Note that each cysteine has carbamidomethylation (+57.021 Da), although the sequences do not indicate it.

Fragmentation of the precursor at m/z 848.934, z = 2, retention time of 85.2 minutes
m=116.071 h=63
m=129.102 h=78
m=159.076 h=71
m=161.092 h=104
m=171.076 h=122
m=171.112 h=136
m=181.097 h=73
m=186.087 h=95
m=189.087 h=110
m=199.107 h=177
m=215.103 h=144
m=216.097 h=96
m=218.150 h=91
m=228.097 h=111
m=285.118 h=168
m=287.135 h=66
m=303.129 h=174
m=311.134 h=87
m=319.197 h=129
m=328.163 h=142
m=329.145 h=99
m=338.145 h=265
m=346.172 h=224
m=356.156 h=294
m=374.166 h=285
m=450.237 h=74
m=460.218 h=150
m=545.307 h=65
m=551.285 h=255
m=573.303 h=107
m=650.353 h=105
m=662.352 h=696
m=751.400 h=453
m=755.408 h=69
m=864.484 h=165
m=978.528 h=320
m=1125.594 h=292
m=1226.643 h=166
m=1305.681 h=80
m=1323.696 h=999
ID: STGGAPTFNITVTMTAK
Assignment confidence: near certain, 99%
Chemical formula: C73H121N19O25S
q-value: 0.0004
Neutral mass: 1695.853 Da
Order not shown by the fragments: S1-T2, A16-K17
Marked peaks: 129.102 [y1-H2O] | 159.076 [int(TG)] | 161.092 [a2] | 171.076 [b2-H2O] | 171.112 [int(PT-CO)] | 181.097 [int(PT-H2O)] | 186.087 [int(GGA)] | 189.087 [b2] | 199.107 [int(PT)] | 216.097 [int(TGG)] | 218.150 [y2] | 228.097 [b3-H2O] | 285.118 [b4-H2O] | 287.135 [int(TGGA)] | 303.129 [b4] | 319.197 [y3] | 346.172 [a5] | 356.156 [b5-H2O] | 374.166 [b5] | 450.237 [y4] | 460.218 [int(PTFN)] | 551.285 [y5] | 573.303 [int(PTFNI)] | 650.353 [y6] | 662.352 [y12 2+] | 751.400 [y7] | 864.484 [y8] | 978.528 [y9] | 1125.594 [y10] | 1226.643 [y11] | 1305.681 [y12-H2O] | 1323.696 [y12]

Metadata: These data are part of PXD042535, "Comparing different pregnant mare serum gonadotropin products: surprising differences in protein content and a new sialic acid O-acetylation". The sample material stems from Equus caballus. The study compares the protein composition and the site-specific N-glycosylation of four commercial pregnant mare serum gonadotropin (equine chorionic gonadotropin) products by proteomics. Each product is one run, analysed for protein identification and glycopeptides. Conditions of this sample: material: pregnant mare serum gonadotropin product; product: company D. Cleaved with trypsin. MS instrument: Q Exactive.